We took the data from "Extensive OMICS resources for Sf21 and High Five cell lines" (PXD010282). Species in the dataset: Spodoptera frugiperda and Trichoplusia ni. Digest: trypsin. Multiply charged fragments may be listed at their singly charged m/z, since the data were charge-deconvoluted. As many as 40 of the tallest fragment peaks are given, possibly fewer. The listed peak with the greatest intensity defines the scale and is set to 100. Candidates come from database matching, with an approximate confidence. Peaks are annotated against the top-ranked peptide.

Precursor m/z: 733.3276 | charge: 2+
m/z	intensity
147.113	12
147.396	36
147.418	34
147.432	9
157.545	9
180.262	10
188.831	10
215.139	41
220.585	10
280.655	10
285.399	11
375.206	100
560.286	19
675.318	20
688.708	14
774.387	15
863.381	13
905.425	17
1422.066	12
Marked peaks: 147.113 is y1 +K, 375.206 is y3 +PM, 560.286 is y5 +GQ, 675.318 is y6 +D, 774.387 is y7 +V, 905.425 is y8 +M, 215.139 is a2
Putative IDs:
* ELNGM[Oxidation]MVDGQPMK (prob. 98%)
Modifications: oxidation on M5
Molecular formula: C59H100N16O21S3
Monoisotopic mass: 1464.6411 Da
Precursor error: -0.3 ppm
Bonds covered: 6 of 12
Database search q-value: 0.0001
Stretches of unproven order: E1-M5, G9-Q10, P11-M12